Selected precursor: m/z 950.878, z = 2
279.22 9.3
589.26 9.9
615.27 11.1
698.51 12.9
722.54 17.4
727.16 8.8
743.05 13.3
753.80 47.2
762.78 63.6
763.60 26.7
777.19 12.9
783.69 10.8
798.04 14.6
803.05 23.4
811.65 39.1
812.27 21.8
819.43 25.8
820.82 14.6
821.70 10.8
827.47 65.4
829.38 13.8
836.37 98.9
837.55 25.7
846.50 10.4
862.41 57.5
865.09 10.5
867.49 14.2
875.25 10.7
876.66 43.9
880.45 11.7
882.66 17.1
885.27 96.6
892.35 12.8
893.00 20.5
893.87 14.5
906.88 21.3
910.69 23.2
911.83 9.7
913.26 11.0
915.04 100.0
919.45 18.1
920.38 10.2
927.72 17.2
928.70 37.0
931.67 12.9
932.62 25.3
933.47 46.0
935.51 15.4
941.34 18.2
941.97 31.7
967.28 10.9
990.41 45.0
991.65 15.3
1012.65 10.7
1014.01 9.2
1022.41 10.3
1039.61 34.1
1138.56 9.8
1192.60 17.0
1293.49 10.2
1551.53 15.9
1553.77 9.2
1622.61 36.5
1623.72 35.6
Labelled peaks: {"279.22": "y2", "762.78": "b14-H3PO4²⁺", "836.37": "b15-H3PO4²⁺", "862.41": "b7", "892.35": "b8-H3PO4", "941.97": "precursor-H2O²⁺", "990.41": "b8", "1022.41": "y9-NH3", "1039.61": "y9", "1138.56": "y10", "1192.60": "b10", "1293.49": "b11", "1551.53": "b13", "1622.61": "b14", "1623.72": "b14 iso1"}
Candidate peptides:
1) HVS[+79.9663]EDDVQSDTEEAFI (prob. 0.99)
Mods: phosphorylation on S3
Share of listed intensity explained: 31%
Observed mass: 1899.741 Da

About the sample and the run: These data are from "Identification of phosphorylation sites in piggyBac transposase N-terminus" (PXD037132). Taxonomy: Homo sapiens. The peptides were measured on LTQ Orbitrap Velos. Fragment m/z values are accurate only to about 0.5.